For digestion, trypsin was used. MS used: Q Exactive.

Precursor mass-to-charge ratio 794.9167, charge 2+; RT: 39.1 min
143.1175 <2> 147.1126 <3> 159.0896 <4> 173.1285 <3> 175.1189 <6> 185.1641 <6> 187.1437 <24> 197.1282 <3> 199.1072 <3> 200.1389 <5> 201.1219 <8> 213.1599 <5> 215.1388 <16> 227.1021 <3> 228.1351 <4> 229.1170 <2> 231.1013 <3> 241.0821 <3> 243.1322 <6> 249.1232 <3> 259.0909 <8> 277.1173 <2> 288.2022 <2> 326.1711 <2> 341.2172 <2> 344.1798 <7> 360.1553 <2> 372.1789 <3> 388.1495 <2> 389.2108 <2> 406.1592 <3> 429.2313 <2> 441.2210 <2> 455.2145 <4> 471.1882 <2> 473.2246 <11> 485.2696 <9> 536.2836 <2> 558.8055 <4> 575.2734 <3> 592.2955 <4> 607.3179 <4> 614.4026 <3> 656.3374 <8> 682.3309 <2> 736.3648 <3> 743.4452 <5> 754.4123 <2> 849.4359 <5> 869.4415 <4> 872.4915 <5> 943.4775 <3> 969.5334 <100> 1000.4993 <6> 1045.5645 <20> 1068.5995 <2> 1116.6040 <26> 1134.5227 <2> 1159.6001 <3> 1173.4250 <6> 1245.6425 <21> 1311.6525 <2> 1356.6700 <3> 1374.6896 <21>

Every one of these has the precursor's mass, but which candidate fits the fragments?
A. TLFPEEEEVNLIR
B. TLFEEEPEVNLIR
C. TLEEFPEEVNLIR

Option: C; peptide: TLEEFPEEVNLIR. How many b and y ions does each candidate match? 7 for A, 8 for B and 14 for C.

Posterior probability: 99%
Annotation: 175.12 = y1 | 187.14 = a2 | 197.13 = b2-H2O | 199.11 = internal PE-CO | 200.14 = internal NL-CO | 201.12 = internal EV-CO | 215.14 = b2 | 227.10 = internal PE | 228.14 = internal NL | 229.12 = internal EV | 241.08 = internal EE-H2O | 243.13 = internal LE | 249.12 = internal EF-CO | 259.09 = internal EE | 277.12 = internal EF | 288.20 = y2 | 326.17 = b3-H2O | 341.22 = internal NLI | 344.18 = b3 | 372.18 = internal LEE | 388.15 = internal EEF-H2O | 406.16 = internal EEF | 455.21 = b4-H2O | 473.22 = b4 | 485.27 = y8++ | 558.81 = y9++ | 614.40 = y5 | 743.45 = y6 | 872.49 = y7 | 969.53 = y8 | 1116.60 = y9 | 1245.64 = y10 | 1356.67 = y11-H2O | 1374.69 = y11